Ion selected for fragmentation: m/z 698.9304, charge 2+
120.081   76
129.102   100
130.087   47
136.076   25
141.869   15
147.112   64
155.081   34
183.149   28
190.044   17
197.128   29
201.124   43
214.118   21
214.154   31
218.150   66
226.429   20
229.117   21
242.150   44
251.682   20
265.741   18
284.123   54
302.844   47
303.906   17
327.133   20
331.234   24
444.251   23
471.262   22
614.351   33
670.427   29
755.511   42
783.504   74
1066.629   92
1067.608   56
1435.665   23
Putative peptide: TSVRLILPGELAK - 0.99
Elemental formula: C63H113N17O18 | Calculated mass: 1395.8449 Da | Precursor mass error: +0.9 ppm | Share of listed intensity explained: 54% | Cleavages seen: 6 of 12 | Observed mass: 1395.846 Da
Ions assigned:
ion	m/z
y1-H2O	129.102
y1-NH3	130.087
y1	147.112
y2-NH3	201.124
y2	218.150
internal-PGE	284.123
y3	331.234
b4	444.251
y6	614.351
b6	670.427
a7	755.511
b7	783.504
b10	1066.629

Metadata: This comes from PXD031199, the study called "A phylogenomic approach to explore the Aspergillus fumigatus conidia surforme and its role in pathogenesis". The sample: material: conidial surface peptides (trypsin shaving); medium: potato dextrose agar. Enzymatic digestion was performed using trypsin. MS used: Q Exactive HF.